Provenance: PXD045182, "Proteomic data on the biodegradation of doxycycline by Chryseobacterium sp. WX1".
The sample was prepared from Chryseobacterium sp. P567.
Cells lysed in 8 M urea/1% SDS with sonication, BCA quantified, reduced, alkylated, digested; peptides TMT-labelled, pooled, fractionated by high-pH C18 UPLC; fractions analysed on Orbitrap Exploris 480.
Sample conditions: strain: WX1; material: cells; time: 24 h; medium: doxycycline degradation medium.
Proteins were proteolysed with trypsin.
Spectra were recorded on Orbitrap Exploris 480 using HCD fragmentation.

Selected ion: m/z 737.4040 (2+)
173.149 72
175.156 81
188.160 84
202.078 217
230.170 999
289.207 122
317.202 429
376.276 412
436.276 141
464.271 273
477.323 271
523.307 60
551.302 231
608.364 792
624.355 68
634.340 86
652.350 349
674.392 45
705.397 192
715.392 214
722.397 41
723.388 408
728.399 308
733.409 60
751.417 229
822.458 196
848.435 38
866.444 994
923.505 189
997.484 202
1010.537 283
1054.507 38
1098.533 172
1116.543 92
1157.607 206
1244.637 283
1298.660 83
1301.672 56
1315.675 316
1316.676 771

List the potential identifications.
1. (+229.16)-SFSTVDMTK(+229.16), almost certain

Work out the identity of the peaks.
mz,ion
230.17,intact tag
866.44,b6
608.36,y3
317.20,b1
376.28,y1
723.39,y4
652.35,b4
728.40,prec-H2O^2
1010.54,y7
464.27,b2
477.32,y2
551.30,b3
751.42,b5
1157.61,y8
997.48,b7
822.46,y5
923.51,y6
1098.53,b8
436.28,a2
289.21,a1
634.34,b4-H2O
624.36,a4
523.31,a3
733.41,b5-H2O
848.44,b6-H2O

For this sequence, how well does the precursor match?
The calculated m/z comes out at 737.4048, for an error of -1.1 ppm.

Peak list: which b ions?
b1, b2, b3, b4, b5, b6, b7 and b8.

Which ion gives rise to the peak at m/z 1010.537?
Assignment for m/z 1010.537: y7, i.e. the last 7 residues (STVDMTK), charge 1+.

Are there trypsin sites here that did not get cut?
No site was missed.